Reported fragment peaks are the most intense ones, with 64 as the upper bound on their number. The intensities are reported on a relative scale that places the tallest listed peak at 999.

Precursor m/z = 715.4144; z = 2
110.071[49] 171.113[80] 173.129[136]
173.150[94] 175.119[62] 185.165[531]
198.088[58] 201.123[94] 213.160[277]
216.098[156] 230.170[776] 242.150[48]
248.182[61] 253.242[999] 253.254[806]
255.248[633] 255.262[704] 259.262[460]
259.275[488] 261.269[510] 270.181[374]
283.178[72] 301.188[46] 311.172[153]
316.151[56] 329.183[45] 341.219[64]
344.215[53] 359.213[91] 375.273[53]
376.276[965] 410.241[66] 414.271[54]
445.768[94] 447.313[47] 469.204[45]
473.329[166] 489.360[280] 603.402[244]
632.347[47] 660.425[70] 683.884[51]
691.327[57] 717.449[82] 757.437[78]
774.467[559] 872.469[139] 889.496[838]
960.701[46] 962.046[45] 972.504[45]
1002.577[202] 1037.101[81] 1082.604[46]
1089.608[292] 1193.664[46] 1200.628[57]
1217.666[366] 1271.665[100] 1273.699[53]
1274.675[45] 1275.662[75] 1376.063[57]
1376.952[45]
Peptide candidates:
1. VIGASIDGNNIK[TMT6plex], 0.99
Mass error: +0.2 ppm; Explained intensity: 50%; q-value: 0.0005; Source protein: Dihydrolipoyl dehydrogenase (MGAL_10B044191, A0A8B6DQH5); Residues: 274-285; Protein's organism: Mytilus galloprovincialis; Neutral mass: 1428.814 Da
Peak annotations:
  171.11 int(IG)
  173.13 int(SI-CO)
  185.17 a2
  198.09 int(GAS-H2O)
  201.12 int(SI)
  213.16 b2
  216.10 int(GAS)
  230.17 cleaved tag
  242.15 int(IGA)
  270.18 b3
  316.15 int(SID)
  329.18 int(IGAS)
  341.22 b4
  376.28 y1
  410.24 b5-H2O
  489.36 y2
  603.40 y3
  717.45 y4
  757.44 y5-NH3
  774.47 y5
  872.47 y6-NH3
  889.50 y6
  1002.58 y7
  1089.61 y8
  1217.67 y10

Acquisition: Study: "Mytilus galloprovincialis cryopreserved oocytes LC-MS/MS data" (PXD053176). Sample from Mytilus galloprovincialis. Recorded for this sample: material: oocytes; multiplexed conditions: seawater control, DMSO 1.5 M, ethylene glycol 1.5 M, each cryoprotectant with flash freezing or monitored slow freezing; fraction: 4. Peptides were generated by digestion with trypsin. Source instrument: LTQ Orbitrap Elite.